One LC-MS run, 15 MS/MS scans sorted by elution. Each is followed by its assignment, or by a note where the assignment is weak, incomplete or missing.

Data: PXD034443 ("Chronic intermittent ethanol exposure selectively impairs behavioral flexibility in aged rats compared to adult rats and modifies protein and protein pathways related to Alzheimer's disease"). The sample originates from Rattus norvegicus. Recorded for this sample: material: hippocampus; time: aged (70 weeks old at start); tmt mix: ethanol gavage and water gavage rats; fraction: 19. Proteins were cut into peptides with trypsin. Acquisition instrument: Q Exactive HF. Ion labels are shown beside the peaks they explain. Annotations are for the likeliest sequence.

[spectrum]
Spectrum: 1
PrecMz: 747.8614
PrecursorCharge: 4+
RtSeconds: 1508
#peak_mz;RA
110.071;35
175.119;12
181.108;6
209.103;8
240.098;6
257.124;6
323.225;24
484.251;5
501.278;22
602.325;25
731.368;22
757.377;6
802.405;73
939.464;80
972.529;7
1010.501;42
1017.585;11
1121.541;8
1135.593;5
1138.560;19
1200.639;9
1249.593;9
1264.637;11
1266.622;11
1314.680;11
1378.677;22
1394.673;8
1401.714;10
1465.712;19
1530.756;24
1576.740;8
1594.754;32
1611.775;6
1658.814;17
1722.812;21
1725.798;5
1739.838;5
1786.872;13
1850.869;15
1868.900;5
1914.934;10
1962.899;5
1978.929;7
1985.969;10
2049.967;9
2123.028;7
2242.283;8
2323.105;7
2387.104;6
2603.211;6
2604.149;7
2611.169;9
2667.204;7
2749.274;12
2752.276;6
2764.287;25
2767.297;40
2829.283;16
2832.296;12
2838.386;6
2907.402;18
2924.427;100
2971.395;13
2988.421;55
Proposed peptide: unknown

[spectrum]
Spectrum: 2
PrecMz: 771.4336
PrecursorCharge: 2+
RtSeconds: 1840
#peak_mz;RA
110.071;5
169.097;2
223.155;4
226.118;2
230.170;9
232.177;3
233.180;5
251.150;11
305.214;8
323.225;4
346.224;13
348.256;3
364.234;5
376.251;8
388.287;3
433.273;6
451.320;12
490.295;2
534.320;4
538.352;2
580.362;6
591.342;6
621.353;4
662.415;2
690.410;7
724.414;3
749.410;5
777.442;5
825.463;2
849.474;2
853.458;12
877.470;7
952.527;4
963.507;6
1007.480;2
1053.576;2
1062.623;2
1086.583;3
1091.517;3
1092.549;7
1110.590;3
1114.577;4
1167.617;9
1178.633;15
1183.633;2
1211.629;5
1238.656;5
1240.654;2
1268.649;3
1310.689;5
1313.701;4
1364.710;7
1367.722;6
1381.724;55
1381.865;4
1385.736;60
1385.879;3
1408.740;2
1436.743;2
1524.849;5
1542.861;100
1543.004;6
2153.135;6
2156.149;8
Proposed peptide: unknown

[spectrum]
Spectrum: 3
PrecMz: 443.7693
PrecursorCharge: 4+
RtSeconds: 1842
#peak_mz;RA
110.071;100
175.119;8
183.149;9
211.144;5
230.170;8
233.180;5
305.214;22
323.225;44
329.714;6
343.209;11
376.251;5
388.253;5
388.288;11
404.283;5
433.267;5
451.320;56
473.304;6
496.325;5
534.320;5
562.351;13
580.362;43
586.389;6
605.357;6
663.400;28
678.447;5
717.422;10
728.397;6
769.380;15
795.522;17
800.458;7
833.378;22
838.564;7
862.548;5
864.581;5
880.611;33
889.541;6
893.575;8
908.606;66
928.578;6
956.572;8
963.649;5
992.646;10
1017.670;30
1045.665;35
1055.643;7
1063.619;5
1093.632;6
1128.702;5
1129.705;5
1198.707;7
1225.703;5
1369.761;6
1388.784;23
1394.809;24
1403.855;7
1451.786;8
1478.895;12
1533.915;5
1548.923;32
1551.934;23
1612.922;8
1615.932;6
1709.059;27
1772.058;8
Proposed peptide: unknown

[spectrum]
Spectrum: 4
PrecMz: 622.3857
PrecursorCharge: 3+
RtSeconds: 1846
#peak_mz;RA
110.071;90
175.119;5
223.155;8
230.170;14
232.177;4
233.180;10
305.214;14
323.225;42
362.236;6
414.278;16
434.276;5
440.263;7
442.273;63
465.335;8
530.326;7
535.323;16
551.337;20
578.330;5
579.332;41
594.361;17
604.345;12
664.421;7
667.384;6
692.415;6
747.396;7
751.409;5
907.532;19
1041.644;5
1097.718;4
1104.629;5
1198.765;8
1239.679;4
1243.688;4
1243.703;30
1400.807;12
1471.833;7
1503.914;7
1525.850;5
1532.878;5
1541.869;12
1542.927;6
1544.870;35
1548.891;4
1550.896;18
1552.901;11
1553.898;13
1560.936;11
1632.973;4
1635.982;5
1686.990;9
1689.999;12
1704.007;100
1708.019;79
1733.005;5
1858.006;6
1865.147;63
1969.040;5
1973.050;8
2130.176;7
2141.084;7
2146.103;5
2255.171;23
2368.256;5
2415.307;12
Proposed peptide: unidentified

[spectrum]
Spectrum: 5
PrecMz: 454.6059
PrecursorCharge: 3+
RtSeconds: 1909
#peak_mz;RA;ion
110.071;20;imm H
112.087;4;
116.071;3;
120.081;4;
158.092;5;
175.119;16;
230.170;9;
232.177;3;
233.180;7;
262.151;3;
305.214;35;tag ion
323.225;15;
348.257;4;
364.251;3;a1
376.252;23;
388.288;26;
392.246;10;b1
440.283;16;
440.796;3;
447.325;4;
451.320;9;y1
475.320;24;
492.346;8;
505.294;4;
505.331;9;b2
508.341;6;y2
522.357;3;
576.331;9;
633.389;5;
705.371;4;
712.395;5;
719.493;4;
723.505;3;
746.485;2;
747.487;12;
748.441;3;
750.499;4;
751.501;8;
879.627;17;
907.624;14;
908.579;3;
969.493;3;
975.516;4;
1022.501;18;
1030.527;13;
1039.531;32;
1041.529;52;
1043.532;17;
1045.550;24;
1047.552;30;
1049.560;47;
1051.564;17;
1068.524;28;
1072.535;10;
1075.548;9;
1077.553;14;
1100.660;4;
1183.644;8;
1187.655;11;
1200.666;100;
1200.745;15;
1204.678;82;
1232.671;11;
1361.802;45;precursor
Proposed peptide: (+304.21)-SIDHPGK(+304.21)
Estimated probability: 25%

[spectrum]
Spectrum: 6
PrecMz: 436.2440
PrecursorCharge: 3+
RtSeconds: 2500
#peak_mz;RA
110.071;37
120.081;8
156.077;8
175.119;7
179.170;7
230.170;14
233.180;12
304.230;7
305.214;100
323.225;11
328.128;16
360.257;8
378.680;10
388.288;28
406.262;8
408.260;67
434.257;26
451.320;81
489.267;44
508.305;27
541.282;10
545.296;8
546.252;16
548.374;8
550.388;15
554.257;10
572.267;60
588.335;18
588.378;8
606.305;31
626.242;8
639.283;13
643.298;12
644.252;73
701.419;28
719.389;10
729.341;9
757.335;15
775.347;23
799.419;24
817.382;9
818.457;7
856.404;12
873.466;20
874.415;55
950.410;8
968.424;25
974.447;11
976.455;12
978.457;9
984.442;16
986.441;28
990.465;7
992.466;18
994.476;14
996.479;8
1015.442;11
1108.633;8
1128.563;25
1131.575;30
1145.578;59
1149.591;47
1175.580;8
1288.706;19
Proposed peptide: unidentified

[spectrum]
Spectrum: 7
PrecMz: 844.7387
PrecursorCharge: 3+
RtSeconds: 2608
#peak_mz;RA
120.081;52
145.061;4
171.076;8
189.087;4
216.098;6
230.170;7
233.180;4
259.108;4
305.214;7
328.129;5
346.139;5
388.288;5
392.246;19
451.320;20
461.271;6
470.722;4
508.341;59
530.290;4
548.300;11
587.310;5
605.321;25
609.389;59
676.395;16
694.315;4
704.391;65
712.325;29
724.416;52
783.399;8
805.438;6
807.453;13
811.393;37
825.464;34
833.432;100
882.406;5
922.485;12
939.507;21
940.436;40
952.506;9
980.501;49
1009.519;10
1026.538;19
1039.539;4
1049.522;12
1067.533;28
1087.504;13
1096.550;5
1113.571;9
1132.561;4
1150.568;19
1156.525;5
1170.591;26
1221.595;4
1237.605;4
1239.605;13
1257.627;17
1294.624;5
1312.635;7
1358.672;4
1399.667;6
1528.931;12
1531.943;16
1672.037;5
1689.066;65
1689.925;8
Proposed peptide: no reliable match

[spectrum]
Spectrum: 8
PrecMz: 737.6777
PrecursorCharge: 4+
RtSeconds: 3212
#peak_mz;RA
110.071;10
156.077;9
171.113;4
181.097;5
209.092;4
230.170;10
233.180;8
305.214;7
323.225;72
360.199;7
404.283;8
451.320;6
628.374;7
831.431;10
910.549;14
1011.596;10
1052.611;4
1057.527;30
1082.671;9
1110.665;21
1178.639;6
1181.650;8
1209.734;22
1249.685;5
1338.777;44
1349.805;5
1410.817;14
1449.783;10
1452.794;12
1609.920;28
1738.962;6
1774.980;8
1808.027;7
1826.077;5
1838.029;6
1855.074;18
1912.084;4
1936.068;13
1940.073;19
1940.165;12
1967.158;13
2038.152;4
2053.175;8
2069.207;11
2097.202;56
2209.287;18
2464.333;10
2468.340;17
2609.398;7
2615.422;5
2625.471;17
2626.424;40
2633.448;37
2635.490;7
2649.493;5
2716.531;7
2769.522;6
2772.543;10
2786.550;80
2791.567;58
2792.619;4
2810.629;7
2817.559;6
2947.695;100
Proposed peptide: unknown

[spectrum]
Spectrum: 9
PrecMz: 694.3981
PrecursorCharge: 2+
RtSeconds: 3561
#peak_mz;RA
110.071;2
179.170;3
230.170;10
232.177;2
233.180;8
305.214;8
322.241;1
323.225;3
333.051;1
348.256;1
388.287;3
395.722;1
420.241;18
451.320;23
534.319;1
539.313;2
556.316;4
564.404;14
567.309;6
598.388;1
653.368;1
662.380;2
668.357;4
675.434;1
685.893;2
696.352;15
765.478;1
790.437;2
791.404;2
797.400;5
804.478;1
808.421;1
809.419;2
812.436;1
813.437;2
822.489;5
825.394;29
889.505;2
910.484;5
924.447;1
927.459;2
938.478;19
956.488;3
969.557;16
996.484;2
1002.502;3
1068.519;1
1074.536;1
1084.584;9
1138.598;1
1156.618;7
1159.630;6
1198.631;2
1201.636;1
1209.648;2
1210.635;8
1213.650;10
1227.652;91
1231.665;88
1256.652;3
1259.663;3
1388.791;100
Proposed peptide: unassigned

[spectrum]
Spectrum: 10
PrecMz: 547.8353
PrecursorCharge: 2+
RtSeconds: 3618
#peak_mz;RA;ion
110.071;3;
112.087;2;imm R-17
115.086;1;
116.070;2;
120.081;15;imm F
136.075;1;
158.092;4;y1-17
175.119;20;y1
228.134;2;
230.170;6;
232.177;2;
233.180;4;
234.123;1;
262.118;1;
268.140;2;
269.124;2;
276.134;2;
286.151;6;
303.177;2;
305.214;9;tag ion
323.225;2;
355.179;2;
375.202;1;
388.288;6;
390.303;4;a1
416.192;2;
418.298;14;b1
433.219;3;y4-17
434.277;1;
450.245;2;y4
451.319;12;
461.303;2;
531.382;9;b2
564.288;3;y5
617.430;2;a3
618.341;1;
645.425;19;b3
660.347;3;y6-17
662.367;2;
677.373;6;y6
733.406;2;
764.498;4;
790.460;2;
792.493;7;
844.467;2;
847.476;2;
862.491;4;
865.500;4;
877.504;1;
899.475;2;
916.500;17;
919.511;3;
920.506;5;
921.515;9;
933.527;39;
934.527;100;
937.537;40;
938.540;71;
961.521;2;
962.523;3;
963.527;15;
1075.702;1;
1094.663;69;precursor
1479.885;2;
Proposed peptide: (+304.21)-ILNGAFR
Estimated probability: 40%

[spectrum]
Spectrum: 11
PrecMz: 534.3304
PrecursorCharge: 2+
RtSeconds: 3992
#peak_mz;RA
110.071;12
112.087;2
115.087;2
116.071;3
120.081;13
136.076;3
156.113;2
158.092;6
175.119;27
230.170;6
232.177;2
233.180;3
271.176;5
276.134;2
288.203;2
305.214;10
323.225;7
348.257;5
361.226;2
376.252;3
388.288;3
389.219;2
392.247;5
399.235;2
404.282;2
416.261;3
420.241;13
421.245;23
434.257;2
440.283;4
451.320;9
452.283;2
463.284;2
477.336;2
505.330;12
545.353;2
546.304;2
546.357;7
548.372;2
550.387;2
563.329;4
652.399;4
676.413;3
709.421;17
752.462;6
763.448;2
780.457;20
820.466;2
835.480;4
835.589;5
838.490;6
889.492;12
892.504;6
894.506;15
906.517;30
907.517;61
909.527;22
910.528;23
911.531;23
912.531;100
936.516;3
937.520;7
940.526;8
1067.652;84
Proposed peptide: no peptide assigned

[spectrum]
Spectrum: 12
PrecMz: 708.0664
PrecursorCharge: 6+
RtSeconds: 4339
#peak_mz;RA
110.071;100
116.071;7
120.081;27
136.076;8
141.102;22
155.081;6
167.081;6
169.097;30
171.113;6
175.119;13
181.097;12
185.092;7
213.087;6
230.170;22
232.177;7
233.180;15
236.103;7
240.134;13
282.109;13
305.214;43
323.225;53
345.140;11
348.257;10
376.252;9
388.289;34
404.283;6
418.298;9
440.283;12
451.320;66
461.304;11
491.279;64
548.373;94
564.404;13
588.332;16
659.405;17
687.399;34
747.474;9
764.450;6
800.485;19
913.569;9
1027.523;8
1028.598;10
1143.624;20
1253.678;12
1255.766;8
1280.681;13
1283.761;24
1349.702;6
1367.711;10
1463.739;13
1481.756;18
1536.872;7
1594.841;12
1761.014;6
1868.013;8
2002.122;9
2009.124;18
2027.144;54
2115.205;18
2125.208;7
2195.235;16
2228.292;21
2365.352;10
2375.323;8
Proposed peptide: unidentified

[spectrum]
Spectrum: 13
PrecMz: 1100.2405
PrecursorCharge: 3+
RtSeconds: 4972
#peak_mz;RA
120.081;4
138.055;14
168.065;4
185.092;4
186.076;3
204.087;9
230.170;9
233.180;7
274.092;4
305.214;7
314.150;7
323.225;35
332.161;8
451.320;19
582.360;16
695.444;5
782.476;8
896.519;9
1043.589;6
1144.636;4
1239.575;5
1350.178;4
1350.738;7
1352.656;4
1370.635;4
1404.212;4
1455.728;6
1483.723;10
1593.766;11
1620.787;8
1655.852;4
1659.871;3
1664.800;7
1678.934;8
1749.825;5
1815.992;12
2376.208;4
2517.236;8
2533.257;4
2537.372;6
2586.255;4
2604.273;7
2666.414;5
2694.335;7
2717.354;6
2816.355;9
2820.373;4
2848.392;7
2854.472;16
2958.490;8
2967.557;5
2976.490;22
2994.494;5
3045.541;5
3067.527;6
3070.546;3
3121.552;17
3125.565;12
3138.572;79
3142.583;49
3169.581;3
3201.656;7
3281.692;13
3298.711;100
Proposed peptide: unidentified

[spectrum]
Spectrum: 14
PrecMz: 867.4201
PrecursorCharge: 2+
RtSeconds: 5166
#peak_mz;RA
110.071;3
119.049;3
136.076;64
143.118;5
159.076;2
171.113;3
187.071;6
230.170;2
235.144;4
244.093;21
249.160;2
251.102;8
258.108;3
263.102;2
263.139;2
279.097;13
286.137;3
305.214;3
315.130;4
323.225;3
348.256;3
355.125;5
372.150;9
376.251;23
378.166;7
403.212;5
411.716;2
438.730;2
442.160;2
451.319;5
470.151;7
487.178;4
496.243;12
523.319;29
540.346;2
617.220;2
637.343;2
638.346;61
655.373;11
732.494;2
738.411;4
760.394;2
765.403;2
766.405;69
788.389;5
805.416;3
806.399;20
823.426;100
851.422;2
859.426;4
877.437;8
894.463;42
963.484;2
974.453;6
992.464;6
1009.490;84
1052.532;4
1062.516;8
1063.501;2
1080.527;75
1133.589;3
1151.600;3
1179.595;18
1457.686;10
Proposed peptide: unassigned

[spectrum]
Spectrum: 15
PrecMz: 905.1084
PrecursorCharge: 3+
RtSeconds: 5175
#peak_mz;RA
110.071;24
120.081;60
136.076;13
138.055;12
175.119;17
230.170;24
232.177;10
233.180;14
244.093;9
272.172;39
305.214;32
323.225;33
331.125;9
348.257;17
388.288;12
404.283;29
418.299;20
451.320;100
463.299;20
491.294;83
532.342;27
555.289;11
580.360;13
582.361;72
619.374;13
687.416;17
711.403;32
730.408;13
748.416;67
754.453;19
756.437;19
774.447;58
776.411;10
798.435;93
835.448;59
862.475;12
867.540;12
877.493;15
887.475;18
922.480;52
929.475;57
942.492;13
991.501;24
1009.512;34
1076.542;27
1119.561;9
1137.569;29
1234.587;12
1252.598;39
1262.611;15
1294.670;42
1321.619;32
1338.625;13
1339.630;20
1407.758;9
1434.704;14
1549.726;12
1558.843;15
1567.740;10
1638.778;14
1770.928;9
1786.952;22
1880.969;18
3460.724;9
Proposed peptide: no reliable match